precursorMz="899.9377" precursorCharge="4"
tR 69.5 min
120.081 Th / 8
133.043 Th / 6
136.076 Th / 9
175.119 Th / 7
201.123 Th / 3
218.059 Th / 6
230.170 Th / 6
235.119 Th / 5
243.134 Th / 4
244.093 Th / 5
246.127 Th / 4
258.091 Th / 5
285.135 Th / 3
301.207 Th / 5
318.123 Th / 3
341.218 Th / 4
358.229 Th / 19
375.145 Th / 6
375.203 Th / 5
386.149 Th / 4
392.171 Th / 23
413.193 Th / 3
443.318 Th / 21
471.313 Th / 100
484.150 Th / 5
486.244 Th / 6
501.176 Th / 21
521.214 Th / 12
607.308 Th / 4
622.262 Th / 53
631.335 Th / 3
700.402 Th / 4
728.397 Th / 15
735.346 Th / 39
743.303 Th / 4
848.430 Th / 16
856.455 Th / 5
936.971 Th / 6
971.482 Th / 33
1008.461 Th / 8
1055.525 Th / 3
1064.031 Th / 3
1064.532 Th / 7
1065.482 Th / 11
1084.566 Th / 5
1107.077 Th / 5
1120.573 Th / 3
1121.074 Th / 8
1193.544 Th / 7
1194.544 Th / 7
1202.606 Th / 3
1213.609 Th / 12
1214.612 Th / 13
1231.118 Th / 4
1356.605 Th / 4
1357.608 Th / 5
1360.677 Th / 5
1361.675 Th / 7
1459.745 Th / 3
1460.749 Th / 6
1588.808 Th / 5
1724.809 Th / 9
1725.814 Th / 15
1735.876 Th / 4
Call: (tmt)-AGLPC(cam)QDLEFVQFHPTGIYGAGC(cam)LITEGC(cam)R as its M+1 isotope (leaning) / (tmt)-AGLPC(cam)QDLEFVQ(deam)FHPTGIYGAGC(cam)LITEGC(cam)R (doubtful)
Protein match: Succinate dehydrogenase [ubiquinone] flavoprotein subunit, mitochondrial (Sdha, Q8K2B3); Residues: 283-312; Organism: Mus musculus; Observed mass: 3595.722 Da (M+1 peak)
Peak assignments (first sequence): {"Imm-F": 120.081, "Imm-C(cam)": 133.043, "Imm-Y": 136.076, "y(1)": 175.119, "internal GC(cam)": 218.059, "intact tag": 230.170, "internal HP": 235.119, "internal LE": 243.134, "internal QD": 244.093, "internal PC(cam)": 258.091, "internal FH": 285.135, "b(1)": 301.207, "y(2)-NH3": 318.123, "b(2)": 358.229, "y(3)-NH3": 375.145, "internal FVQ": 375.203, "internal PC(cam)Q": 386.149, "y(3)": 392.171, "internal QFH": 413.193, "a(3)": 443.318, "b(3)": 471.313, "internal PC(cam)QD": 501.176, "y(4)": 521.214, "y(5)": 622.262, "a(5)": 700.402, "b(5)": 728.397, "y(6)": 735.346, "internal PC(cam)QDLE": 743.303, "y(7)": 848.430, "b(6)": 856.455, "b(7)": 971.482, "y(8)": 1008.461, "b(17)-NH3²⁺": 1055.525, "b(17)²⁺": 1064.031, "b(17)²⁺ 13C": 1064.532, "y(9)": 1065.482, "b(8)": 1084.566, "b(18)²⁺": 1120.573, "b(18)²⁺ 13C": 1121.074, "y(11)": 1193.544, "y(11) 13C": 1194.544, "b(9)": 1213.609, "b(9) 13C": 1214.612, "y(12)": 1356.605, "y(12) 13C": 1357.608, "b(10)": 1360.677, "b(10) 13C": 1361.675, "b(11)": 1459.745, "b(11) 13C": 1460.749, "y(16)": 1724.809, "y(16) 13C": 1725.814}

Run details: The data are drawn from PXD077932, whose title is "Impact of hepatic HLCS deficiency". Organism of origin: Mus musculus. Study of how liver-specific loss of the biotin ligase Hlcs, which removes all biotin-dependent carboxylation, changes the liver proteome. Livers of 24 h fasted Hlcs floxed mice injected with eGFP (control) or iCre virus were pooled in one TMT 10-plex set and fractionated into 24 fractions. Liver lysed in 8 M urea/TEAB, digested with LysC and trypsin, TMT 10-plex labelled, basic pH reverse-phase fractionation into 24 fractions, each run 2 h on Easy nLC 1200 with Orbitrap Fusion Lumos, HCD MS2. Recorded for this sample: run type: fraction series; material: liver; genotype: Hlcs floxed; time: 24 h fasted; tmt mix: eGFP-injected control and iCre-injected Hlcs liver knockout; fraction: 6. The enzyme used for digestion was trypsin. For these measurements the instrument was Orbitrap Fusion Lumos and fragmentation was done by HCD.